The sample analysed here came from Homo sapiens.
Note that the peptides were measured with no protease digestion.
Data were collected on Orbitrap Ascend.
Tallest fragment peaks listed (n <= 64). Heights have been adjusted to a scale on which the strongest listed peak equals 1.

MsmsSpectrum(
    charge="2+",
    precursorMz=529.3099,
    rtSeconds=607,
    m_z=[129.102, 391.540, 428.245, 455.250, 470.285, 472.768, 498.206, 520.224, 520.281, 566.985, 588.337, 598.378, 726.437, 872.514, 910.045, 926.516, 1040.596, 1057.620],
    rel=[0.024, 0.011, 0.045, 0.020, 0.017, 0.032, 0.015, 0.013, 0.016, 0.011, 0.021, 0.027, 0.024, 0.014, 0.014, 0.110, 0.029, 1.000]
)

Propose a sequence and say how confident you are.
NRAKKQEAL
Probability correct: 99%

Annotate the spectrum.
428.245 b7²⁺
455.250 b8-NH3²⁺
470.285 b4
588.337 y5
598.378 b5
726.437 b6
926.516 b8
1057.620 p

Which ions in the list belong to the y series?
y5.

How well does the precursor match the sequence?
From the calculated m/z, 529.3093, an error of +1.2 ppm follows.

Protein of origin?
Splicing factor ESS-2 homolog (ESS2, Q96DF8), residues 367 to 375.

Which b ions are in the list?
b4, b5, b6, b7 and b8.